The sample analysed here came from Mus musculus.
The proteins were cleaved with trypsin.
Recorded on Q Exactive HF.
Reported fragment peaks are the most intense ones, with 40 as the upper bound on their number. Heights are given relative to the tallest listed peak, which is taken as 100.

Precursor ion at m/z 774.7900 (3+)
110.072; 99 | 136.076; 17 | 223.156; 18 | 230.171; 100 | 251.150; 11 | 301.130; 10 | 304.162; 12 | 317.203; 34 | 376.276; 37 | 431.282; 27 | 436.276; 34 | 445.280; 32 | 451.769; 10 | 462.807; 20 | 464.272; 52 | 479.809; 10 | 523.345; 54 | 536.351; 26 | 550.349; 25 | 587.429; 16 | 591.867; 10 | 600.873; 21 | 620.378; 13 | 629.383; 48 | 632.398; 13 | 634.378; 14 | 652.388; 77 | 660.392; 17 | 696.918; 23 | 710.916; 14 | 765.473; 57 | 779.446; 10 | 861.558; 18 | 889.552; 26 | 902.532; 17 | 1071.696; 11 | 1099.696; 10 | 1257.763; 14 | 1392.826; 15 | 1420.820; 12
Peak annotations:
mz,ion
110.072,immonium H
136.076,immonium Y
223.156,internal HI-28
230.171,intact tag
251.150,internal HI
301.130,internal YH
376.276,y1
436.276,b5-18^2+
445.280,b5^2+
451.769,y5^2+
523.345,y2
550.349,b7^2+
587.429,b1
591.867,b8-18^2+
600.873,b8^2+
620.378,b9-18^2+
629.383,b9^2+
634.378,y3-18
652.388,y3
710.916,b10^2+
765.473,y4
779.446,b11^2+
861.558,a5
889.552,b5
902.532,y5
1071.696,a7
1099.696,b7
1257.763,b9
1392.826,a10
1420.820,b10
Peptide: (tmt)-K(tmt)TGGSPITGYHIEFK(tmt) (high, 99%)
Modified residues: a TMT 6/10/11-plex tag on the N-terminus, a TMT 6/10/11-plex tag on K1 and a TMT 6/10/11-plex tag on K15 | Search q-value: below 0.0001 | From protein: Titin (Ttn, A2ASS6) | Protein's organism: Mus musculus